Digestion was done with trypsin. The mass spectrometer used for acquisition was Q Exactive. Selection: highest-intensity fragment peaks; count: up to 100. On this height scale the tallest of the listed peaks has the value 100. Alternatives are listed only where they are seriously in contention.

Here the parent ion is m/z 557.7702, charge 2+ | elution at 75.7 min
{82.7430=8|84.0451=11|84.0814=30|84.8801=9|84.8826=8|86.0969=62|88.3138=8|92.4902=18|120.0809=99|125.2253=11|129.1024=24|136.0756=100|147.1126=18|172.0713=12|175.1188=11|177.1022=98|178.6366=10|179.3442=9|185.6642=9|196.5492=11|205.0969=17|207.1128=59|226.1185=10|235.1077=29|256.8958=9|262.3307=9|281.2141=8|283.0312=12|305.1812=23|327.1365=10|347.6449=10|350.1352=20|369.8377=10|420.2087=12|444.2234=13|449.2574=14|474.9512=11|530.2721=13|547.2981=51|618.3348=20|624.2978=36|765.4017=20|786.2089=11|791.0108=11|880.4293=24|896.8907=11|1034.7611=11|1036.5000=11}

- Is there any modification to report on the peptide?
  Nope.

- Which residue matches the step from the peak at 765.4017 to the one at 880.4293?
  Gap 115.0276: aspartate (D), residue mass 115.0269.

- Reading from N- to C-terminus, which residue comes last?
  Residue: arginine (R).

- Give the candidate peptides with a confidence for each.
  YADFAPQFR, probability 99%

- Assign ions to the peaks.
  y1 at 175.1188, y4 at 547.2981, y5 at 618.3348, y6 at 765.4017, y7 at 880.4293, b2 at 235.1077, b3 at 350.1352, y4-NH3 at 530.2721, a2 at 207.1128, PQ internal at 226.1185, FAPQ internal at 444.2234, imm. Q-NH3 at 84.0451, imm. F at 120.0809, imm. Y at 136.0756

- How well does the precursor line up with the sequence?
  Theoretical m/z = 557.7694, thus error = +1.3 ppm.

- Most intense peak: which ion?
  At m/z 136.0756 the ion is imm. Y, which denotes the immonium ion of tyrosine.